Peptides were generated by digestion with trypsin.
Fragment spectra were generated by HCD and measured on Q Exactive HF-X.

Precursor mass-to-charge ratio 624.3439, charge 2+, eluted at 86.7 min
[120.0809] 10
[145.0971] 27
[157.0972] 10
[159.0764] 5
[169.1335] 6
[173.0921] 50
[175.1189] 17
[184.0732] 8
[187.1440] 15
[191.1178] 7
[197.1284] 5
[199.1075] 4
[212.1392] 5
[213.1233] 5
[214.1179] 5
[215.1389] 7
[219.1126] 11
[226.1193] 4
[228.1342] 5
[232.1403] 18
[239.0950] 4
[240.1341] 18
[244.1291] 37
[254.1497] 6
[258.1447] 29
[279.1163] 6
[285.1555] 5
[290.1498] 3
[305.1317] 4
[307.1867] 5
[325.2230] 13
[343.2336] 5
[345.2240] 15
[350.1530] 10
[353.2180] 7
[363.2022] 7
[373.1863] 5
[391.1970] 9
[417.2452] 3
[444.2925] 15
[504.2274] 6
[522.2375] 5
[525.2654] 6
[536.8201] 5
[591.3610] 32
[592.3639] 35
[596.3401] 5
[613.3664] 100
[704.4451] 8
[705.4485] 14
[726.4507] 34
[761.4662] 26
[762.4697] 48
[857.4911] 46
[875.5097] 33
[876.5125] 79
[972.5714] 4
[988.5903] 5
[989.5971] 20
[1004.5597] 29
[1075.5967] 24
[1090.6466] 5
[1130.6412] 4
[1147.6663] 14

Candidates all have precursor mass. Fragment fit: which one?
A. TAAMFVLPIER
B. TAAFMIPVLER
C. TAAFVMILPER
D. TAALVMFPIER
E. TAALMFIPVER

B
Match counts for b and y ions: 8 for A, 12 for B, 7 for C, 6 for D and 7 for E.

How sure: confident
Peak annotations:
y1 175.1189
y3 417.2452
y5 613.3664
y5²⁺ 307.1867
y6 726.4507
y7 857.4911
y8 1004.5597
y9 1075.5967
b2 173.0921
b3 244.1291
b4 391.1970
b5 522.2375
y5-NH3 596.3401
b3-H2O 226.1193
b4-H2O 373.1863
b5-H2O 504.2274
a2 145.0971
a4 363.2022
internal PV-CO 169.1335
internal AF-CO 191.1178
internal PV 197.1284
internal AF 219.1126
internal FM 279.1163
internal AAF 290.1498
internal AFM 350.1530
immonium F 120.0809